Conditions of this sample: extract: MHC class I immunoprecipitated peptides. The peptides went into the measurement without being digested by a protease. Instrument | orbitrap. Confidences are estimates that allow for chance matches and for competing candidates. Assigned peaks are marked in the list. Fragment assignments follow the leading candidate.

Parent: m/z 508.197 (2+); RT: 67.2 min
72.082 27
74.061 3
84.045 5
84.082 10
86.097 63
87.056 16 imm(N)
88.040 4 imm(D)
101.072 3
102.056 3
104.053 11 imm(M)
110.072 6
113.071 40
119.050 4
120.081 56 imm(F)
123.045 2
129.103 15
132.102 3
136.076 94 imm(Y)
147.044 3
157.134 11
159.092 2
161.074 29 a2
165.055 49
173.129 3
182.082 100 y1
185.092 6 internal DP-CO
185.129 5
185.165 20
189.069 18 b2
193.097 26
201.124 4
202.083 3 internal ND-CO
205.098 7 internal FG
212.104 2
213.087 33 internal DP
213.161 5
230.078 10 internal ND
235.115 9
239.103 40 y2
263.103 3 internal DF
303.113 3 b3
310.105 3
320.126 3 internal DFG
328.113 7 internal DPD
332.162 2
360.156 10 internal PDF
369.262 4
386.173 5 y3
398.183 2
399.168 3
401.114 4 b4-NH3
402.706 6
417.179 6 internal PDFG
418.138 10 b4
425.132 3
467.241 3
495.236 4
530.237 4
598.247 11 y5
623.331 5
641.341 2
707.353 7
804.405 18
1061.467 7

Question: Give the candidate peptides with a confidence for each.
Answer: GMNDPDFGY, confident, 99%

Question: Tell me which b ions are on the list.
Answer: b2, b3 and b4.

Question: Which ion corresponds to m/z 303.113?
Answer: m/z 303.113 is b3: the first 3 residues (GMN), charge 1+.